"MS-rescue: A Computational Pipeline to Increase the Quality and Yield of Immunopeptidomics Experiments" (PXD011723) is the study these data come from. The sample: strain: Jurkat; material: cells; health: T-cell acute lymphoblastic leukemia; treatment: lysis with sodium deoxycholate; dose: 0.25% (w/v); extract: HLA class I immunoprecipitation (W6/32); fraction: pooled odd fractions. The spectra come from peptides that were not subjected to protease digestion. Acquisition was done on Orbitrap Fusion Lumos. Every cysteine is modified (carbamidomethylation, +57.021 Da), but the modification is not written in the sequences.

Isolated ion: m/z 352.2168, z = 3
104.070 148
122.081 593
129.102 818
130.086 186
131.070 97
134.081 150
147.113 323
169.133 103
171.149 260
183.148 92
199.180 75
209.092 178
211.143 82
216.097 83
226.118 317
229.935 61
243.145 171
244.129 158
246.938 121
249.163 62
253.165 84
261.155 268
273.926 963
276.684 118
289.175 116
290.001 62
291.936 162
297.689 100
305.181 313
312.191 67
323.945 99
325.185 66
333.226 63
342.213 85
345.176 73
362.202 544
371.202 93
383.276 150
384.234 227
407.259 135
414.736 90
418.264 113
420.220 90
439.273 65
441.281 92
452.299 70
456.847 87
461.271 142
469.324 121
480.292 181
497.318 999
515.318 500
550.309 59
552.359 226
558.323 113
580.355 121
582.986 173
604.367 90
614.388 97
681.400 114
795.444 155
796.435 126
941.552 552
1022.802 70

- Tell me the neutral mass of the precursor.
  It is 1053.629 Da, since (m/z − 1.00728) × 3 gives that value.

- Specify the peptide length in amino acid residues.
  9 residues in total.

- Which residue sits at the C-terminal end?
  Lysine, i.e. K.

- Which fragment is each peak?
  y1-H2O = 129.102 | y1-NH3 = 130.086 | y1 = 147.113 | a2 = 199.180 | y2-H2O = 243.145 | y2-NH3 = 244.129 | b4++ = 249.163 | y2 = 261.155 | b5-NH3++ = 289.175 | b5++ = 297.689 | y3-NH3 = 345.176 | y3 = 362.202 | b3 = 383.276 | int LRN = 384.234 | y7++ = 414.736 | y4 = 461.271 | a4 = 469.324 | b4-NH3 = 480.292 | b4 = 497.318 | y5 = 558.323 | y8 = 941.552

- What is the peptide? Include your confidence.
  ILRNPVTNK
Est. probability: 0.99
Alternative assignments: nothing close
Probably mixed in: VVNKVPLTGK (3+), giving y3 = 305.181 | y4 = 418.264 | b4 = 441.281 | y5 = 515.318 | y6 = 614.388